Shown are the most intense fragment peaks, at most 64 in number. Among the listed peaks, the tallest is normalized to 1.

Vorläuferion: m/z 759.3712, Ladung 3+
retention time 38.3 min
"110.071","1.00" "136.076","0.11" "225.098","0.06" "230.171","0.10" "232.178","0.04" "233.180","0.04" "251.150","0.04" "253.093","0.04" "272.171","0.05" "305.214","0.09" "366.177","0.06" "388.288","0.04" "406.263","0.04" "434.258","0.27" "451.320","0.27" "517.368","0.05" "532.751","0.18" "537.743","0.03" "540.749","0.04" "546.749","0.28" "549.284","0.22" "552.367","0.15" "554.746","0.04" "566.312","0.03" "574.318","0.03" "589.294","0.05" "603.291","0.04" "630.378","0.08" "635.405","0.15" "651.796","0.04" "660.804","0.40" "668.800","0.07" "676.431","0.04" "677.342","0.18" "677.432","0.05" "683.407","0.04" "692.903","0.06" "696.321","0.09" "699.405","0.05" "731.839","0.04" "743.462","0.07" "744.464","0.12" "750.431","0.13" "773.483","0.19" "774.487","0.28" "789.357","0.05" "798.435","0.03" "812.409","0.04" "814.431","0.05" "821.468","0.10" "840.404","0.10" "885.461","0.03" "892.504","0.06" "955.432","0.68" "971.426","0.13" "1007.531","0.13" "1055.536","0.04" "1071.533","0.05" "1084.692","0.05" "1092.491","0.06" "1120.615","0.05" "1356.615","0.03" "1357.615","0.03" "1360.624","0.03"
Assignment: (tmtpro)-EDQYDHLDAADM(ox)TK(tmtpro)
P(correct): 0.99
Mods: a TMTpro tag on the N-terminus, oxidation on M12 and a TMTpro tag on K14 | Theoretical neutral mass: 2275.0924 Da | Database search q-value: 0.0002 | Protein: Heat shock 70 kDa protein 4 (HSPA4, P34932) | Location: 720-733 | Neutral mass: 2275.092 Da | Residues whose order the peaks leave open: none
Peak annotations:
"110.071","1.00"(immonium H) "136.076","0.11"(immonium Y) "225.098","0.06"(int DH-28) "230.171","0.10"(?) "232.178","0.04"(?) "233.180","0.04"(?) "251.150","0.04"(int HL) "253.093","0.04"(int DH) "272.171","0.05"(?) "305.214","0.09"(tag ion) "366.177","0.06"(int DHL) "388.288","0.04"(?) "406.263","0.04"(a1) "434.258","0.27"(b1) "451.320","0.27"(y1) "517.368","0.05"(?) "532.751","0.18"(?) "537.743","0.03"(b6-18(2+)) "540.749","0.04"(?) "546.749","0.28"(b6(2+)) "549.284","0.22"(b2) "552.367","0.15"(y2) "554.746","0.04"(?) "566.312","0.03"(?) "574.318","0.03"(?) "589.294","0.05"(?) "603.291","0.04"(b7(2+)) "630.378","0.08"(?) "635.405","0.15"(y3-64) "651.796","0.04"(b8-18(2+)) "660.804","0.40"(b8(2+)) "668.800","0.07"(?) "676.431","0.04"(?) "677.342","0.18"(b3) "677.432","0.05"(?) "683.407","0.04"(?) "692.903","0.06"(?) "696.321","0.09"(b9(2+)) "699.405","0.05"(y3) "731.839","0.04"(b10(2+)) "743.462","0.07"(?) "744.464","0.12"(?) "750.431","0.13"(y4-64) "773.483","0.19"(?) "774.487","0.28"(?) "789.357","0.05"(b11(2+)) "798.435","0.03"(?) "812.409","0.04"(a4) "814.431","0.05"(y4) "821.468","0.10"(y5-64) "840.404","0.10"(b4) "885.461","0.03"(y5) "892.504","0.06"(y6-64) "955.432","0.68"(b5) "971.426","0.13"(?) "1007.531","0.13"(y7-64) "1055.536","0.04"(?) "1071.533","0.05"(y7) "1084.692","0.05"(?) "1092.491","0.06"(b6) "1120.615","0.05"(y8-64) "1356.615","0.03"(?) "1357.615","0.03"(?) "1360.624","0.03"(?)

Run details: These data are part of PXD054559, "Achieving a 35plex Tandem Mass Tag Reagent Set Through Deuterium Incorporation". The sample derives from Homo sapiens. Conditions of this sample: material: cells. The proteins had been digested by trypsin. MS/MS fragmentation: HCD.